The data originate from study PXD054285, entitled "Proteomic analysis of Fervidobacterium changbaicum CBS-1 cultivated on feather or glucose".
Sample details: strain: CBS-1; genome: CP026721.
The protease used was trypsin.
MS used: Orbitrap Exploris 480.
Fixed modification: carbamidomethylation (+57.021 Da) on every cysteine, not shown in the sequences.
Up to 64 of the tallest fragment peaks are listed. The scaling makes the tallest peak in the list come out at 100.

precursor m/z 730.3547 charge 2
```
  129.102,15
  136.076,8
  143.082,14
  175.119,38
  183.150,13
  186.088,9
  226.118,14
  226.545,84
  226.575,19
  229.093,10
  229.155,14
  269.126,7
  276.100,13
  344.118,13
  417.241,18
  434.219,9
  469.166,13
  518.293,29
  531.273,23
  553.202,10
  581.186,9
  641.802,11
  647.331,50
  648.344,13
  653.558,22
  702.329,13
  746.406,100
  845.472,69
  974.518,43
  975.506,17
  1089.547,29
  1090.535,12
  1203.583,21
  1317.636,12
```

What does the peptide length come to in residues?
Its length is 13 residues.

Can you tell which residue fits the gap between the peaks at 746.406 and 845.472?
They sit 99.066 apart, and that matches valine (V) (residue mass 99.068).

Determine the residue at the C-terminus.
Arginine, R.

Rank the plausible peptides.
#1 AANNDEVVETIER, secure, 99%

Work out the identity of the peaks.
143.082 [b2] | 175.119 [y1] | 186.088 [int AN] | 229.093 [int NN] | 344.118 [int NND] | 417.241 [y3] | 469.166 [b5-NH3] | 518.293 [y4] | 647.331 [y5] | 746.406 [y6] | 845.472 [y7] | 974.518 [y8] | 1089.547 [y9] | 1203.583 [y10] | 1317.636 [y11]

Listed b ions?
b2.

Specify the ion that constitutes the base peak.
You are looking at y6 at m/z 746.406, which corresponds to the last 6 residues (VETIER), charge 1+.

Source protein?
Diguanylate cyclase response regulator (CBS1_01660, A0ABX5QQ65), residues 389 to 401.

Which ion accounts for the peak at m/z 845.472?
m/z 845.472 represents y7, namely the last 7 residues (VVETIER), charge 1+.